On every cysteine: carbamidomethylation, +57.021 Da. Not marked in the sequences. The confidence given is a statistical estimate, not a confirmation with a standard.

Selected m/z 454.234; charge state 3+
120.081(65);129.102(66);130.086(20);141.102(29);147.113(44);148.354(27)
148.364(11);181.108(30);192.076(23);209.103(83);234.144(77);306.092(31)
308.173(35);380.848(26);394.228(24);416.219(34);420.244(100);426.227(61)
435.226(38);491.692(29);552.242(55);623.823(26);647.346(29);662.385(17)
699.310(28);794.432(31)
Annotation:
120.081: imm F
129.102: y1-H2O
130.086: y1-NH3
147.113: y1
181.108: a2
209.103: b2
234.144: y2
308.173: b3
420.244: y4
552.242: b5
662.385: y5
699.310: b6
Best candidate: AHVDEFK[GG]SVSK
Conf.: 99%
Not ruled out: nothing close
Elemental formula: C59H93N17O20 | Explained intensity: 60% | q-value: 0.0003 | Protein's organism: Mus musculus

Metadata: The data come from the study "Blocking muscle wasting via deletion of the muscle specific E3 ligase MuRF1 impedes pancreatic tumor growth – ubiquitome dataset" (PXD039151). The biological material was derived from Mus musculus. Recorded for this sample: material: tibialis anterior muscle (pooled); extract: diGly (K-ε-GG) ubiquitin remnant peptide enrichment. Digested with trypsin. These are HCD spectra acquired on Orbitrap Fusion Lumos.